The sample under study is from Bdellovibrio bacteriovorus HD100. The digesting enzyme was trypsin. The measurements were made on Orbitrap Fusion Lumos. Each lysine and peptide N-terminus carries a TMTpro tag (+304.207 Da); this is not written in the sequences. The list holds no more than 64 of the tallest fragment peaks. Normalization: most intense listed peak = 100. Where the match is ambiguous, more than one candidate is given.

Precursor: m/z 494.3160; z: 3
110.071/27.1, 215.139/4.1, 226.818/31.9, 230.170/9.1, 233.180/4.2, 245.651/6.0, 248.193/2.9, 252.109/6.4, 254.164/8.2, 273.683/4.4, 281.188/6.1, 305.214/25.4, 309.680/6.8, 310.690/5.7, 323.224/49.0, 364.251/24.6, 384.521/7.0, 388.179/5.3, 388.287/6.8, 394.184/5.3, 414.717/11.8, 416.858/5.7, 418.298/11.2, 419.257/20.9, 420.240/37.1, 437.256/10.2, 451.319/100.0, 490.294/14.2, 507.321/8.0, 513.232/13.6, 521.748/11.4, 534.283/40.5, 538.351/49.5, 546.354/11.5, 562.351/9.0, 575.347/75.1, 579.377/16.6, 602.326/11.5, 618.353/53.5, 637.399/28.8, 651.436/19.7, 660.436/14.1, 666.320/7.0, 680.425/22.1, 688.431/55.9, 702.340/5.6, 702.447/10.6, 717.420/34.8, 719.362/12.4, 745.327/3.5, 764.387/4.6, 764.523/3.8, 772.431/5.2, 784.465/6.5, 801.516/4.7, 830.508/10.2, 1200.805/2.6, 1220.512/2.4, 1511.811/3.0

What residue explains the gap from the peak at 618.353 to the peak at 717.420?
The distance between the peaks is 99.067, which fits the residue mass of valine (V), 99.068.

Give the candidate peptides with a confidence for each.
NAQVLISK
Estimated confidence: 0.99
Could also be: none in contention

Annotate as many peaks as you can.
y1	451.32
y2	538.35
y3	651.44
y4	764.52
b1	419.26
b2	490.29
b3	618.35
b4	717.42
b5	830.51
cleaved tag	305.21

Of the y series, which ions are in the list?
y1, y2, y3 and y4.

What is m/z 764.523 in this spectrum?
The peak at m/z 764.523 is assigned to y4, which represents the last 4 residues (LISK), charge 1+.